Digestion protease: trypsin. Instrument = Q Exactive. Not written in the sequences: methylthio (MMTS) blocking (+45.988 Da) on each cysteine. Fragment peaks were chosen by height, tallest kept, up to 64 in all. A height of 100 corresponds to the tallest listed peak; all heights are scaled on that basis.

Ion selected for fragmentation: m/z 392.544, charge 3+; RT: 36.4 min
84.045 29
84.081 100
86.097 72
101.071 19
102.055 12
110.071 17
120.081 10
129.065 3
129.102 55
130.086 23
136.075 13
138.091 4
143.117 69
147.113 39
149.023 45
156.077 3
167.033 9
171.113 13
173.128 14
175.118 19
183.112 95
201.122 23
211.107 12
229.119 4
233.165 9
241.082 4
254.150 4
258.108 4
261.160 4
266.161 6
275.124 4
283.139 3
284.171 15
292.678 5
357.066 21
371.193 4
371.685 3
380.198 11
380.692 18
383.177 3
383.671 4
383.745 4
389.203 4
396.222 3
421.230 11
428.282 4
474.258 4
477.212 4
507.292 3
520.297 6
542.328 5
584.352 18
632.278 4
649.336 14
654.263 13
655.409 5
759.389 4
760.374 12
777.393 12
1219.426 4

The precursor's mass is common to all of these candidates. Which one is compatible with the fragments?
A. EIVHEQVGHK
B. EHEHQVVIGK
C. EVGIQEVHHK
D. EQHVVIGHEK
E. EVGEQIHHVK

C, peptide EVGIQEVHHK. Matched b and y ions stand at 2 for A, 1 for B, 9 for C, 2 for D and 4 for E.

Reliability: firm, 99%
Annotation: imm(E-H2O) at 84.045 | imm(K-NH3) at 84.081 | imm(L/I) at 86.097 | imm(Q) at 101.071 | a1+ at 102.055 | imm(H) at 110.071 | y1-H2O+ at 129.102 | y1-NH3+ at 130.086 | y1+ at 147.113 | a2+ at 201.122 | b2-H2O+ at 211.107 | b2+ at 229.119 | y2-H2O+ at 266.161 | y2+ at 284.171 | int. IQE at 371.193 | y6-H2O++ at 380.198 | y6-NH3++ at 380.692 | y6++ at 389.203 | y3+ at 421.230 | y8++ at 474.258 | y4+ at 520.297 | y5+ at 649.336 | y6-H2O+ at 759.389 | y6-NH3+ at 760.374 | y6+ at 777.393